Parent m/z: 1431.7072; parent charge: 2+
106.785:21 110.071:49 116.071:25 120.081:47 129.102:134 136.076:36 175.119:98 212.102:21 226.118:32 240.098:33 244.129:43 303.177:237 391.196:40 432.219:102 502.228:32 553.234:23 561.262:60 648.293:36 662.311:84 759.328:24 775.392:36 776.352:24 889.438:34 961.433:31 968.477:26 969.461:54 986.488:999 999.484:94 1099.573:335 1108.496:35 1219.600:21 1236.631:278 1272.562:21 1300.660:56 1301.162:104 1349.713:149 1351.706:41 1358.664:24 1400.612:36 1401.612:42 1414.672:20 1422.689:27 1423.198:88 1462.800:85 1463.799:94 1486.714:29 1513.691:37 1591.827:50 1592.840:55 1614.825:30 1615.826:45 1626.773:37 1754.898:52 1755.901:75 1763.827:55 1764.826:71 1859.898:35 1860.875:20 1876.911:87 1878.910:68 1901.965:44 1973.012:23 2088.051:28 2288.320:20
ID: FN(+0.98)KEQQNAFYEILHLPNLTEEQR (0.95)
Modified residues: deamidation on N2 | Molecular formula: C128H192N34O41 | Mass error: +0.5 ppm | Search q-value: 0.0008 | Protein match: Immunoglobulin G-binding protein A (spa, P38507) | Protein positions: 274-296 | Protein's organism: Staphylococcus aureus | Order taken from the database: F1-N2, E4-Q5
Ions assigned:
- imm(H), 110.07
- imm(F), 120.08
- imm(Y), 136.08
- y(1), 175.12
- int PN, 212.10
- int N(+0.98)K, 244.13
- y(2), 303.18
- b(3), 391.20
- y(3), 432.22
- b(4)-H2O, 502.23
- y(4), 561.26
- b(5), 648.29
- y(5), 662.31
- b(6)-NH3, 759.33
- y(6), 775.39
- b(6), 776.35
- y(7), 889.44
- b(8), 961.43
- y(8)-H2O, 968.48
- y(8)-NH3, 969.46
- y(8), 986.49
- y(9), 1099.57
- b(9), 1108.50
- y(10)-NH3, 1219.60
- y(10), 1236.63
- y(21)++, 1300.66
- y(21)++ isotope, 1301.16
- y(11), 1349.71
- b(11), 1400.61
- b(11) isotope, 1401.61
- precursor-H2O++, 1422.69
- precursor-NH3++, 1423.20
- y(12), 1462.80
- y(12) isotope, 1463.80
- b(12), 1513.69
- y(13), 1591.83
- y(13) isotope, 1592.84
- b(13), 1626.77
- y(14), 1754.90
- y(14) isotope, 1755.90
- b(14), 1763.83
- b(14) isotope, 1764.83
- b(15)-NH3, 1859.90
- b(15), 1876.91
- y(15), 1901.97
- y(16), 1973.01

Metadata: Taxonomy: Mus musculus. Conditions of this sample: strain: Fh1fl/fl cell line; material: cells; genotype: wild type (Fh1 floxed); treatment: normal IgG pull-down; time: 48 hours culture; extract: RIME immunoprecipitation, on-bead tryptic digest. Proteolysis: trypsin. Which instrument and fragmentation? Q Exactive HF and HCD.